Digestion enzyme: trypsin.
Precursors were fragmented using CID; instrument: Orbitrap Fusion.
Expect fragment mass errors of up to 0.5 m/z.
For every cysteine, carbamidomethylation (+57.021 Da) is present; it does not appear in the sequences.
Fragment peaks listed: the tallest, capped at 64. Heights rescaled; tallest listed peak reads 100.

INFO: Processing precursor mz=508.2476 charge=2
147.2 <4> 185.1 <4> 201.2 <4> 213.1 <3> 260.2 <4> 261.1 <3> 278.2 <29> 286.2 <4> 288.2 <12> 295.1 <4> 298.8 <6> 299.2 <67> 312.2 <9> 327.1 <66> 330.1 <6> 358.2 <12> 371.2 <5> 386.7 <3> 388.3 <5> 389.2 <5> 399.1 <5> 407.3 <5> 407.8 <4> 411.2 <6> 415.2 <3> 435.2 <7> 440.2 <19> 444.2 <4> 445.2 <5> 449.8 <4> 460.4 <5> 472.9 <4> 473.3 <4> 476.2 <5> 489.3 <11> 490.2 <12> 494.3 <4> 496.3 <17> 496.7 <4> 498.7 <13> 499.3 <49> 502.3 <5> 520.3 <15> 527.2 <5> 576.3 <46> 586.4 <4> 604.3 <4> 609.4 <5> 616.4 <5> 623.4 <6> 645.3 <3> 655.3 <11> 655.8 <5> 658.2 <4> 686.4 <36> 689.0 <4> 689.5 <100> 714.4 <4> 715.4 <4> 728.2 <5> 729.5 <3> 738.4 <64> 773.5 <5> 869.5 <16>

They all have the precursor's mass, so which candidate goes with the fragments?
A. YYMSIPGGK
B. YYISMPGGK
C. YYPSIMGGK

B, namely YYISMPGGK. Count the b and y ions that match: 7 for A, 12 for B and 5 for C.

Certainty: very high, 99%
Peaks accounted for: 147.2: y1, 261.1: y3, 299.2: a2, 327.1: b2, 358.2: y4, 440.2: b3, 489.3: y5, 499.3: parent-18(2+), 527.2: b4, 576.3: y6, 689.5: y7, 869.5: b8